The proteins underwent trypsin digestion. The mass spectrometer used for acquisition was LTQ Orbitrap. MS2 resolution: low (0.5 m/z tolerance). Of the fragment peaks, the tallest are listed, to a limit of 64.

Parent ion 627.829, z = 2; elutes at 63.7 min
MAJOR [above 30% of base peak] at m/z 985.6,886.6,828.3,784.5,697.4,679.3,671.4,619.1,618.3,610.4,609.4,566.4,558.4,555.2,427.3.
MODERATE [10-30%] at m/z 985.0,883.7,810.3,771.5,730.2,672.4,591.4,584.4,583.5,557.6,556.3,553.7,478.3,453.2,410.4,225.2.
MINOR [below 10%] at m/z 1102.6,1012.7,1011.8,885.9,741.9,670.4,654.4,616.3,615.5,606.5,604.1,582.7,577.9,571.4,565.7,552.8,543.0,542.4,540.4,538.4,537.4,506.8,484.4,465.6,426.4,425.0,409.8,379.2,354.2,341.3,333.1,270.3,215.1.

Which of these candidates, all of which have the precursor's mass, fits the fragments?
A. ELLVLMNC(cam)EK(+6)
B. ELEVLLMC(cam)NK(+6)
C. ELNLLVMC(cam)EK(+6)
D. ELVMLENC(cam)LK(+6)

Choose B, ELEVLLMC(cam)NK(+6). Matches among the b and y ions: 4 for A, 11 for B, 5 for C and 5 for D.

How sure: 99%
Labelled peaks: 427.3 [y_3]; 558.4 [y_4]; 671.4 [y_5]; 784.5 [y_6]; 883.7 [y_7]; 1012.7 [y_8]; 506.8 [y_8(2+)]; 584.4 [b_5]; 697.4 [b_6]; 1102.6 [b_9]; 540.4 [y_4-18]; 654.4 [y_5-17]; 225.2 [b_2-18]; 354.2 [b_3-18]; 453.2 [b_4-18]; 566.4 [b_5-18]; 215.1 [a_2]; 619.1 [parent-18(2+)]; 672.4 [y_5 M+1]